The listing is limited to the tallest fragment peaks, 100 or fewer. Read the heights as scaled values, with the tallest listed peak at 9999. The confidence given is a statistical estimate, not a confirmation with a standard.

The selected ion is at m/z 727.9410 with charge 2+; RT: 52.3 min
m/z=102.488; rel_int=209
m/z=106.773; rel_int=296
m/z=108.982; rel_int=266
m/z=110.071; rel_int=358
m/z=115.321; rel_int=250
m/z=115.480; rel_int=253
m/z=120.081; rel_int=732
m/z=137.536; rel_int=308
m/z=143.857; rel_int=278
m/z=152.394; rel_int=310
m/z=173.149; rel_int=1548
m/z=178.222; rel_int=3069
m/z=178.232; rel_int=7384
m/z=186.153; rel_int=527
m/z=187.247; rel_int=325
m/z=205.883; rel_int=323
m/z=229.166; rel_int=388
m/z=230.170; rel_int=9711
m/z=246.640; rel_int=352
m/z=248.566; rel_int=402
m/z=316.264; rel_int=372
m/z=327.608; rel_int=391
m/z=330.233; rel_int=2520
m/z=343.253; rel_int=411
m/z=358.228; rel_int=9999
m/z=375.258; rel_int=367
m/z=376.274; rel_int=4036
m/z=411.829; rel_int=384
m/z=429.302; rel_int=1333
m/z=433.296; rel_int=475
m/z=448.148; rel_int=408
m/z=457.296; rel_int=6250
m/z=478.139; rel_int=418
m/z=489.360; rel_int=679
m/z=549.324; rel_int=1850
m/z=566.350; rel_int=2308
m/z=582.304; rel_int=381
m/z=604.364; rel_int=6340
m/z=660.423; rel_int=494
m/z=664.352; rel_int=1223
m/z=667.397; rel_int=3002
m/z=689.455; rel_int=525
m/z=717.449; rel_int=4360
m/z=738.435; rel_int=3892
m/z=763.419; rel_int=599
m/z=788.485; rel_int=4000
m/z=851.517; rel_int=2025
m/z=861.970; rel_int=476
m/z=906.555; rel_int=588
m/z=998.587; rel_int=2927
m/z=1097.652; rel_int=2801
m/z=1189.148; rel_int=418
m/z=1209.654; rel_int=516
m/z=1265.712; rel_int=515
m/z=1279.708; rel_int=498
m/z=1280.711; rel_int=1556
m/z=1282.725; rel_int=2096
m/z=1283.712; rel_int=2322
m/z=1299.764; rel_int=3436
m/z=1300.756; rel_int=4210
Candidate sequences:
1. [TMT6plex]-QVFLATW[Trp->Kynurenin]K[TMT6plex] 90%
Calculated mass: 1453.8699 Da
Explained intensity: 61%
Bond coverage: 7 of 7
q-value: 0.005
Protein: AP-2 complex subunit beta (Ap2b1, P62944)
Taxon: Rattus norvegicus
Measured neutral mass: 1453.867 Da
Residues the ladder does not order: none
Peak annotations: F immonium at 120.081, intact tag at 230.170, a1 at 330.233, b1 at 358.228, y1 at 376.274, a2 at 429.302, b2 at 457.296, y2 at 566.350, b3 at 604.364, y3 at 667.397, a4 at 689.455, b4 at 717.449, y4 at 738.435, b5 at 788.485, y5 at 851.517, y6 at 998.587, y7 at 1097.652

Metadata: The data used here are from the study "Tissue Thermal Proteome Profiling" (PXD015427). Biological source: Rattus norvegicus. Thermal proteome profiling is applied to tissues from animals dosed with the histone deacetylase inhibitor panobinostat, and to whole blood, to map proteome-wide thermal stability and organ-specific target and off-target engagement. Samples heated across a temperature range are multiplexed with TMT10 labels, so each run holds several temperature points. The protease used was trypsin. Fragment spectra were generated by HCD and measured on Q Exactive.